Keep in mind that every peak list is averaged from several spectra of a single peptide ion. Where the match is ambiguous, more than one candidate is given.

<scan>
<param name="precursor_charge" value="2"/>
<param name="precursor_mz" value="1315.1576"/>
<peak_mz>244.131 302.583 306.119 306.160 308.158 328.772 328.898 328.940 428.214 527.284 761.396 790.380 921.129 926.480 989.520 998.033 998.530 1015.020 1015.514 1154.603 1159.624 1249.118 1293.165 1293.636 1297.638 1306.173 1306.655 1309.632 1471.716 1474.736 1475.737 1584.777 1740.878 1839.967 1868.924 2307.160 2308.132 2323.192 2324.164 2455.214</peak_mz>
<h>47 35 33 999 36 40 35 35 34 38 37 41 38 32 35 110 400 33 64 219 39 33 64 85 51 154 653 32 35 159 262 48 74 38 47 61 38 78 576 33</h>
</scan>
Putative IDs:
1) NGVFTDRVGVLSN[Deamidated]DFFVNLLDMR (fairly confident, 90%)
Modifications: deamidation on N13
Formula: C117H181N31O36S
Backbone bonds with an ion: 9 of 22
From protein: Catalase-peroxidase (katG, P13029)
Order not fixed by the main ion series: N1-D6, G9-V10, S12-D14, F15-V17, N18-D21
Peak labels: 306.160 y2; 761.396 y6; 790.380 b7; 926.480 b17-NH3++; 989.520 y8-H2O; 998.530 y17++; 1154.603 y9; 1249.118 y22-H2O++; 1306.173 prec-H2O++; 1306.655 prec-NH3++; 1471.716 y12; 1475.737 b14; 1584.777 y13; 1740.878 y15; 1839.967 y16; 1868.924 b17; 2307.160 b21-NH3; 2308.132 b21-NH3 isotope; 2324.164 b21; 2455.214 b22

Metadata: The sample was obtained from Escherichia coli. Fragmentation by HCD.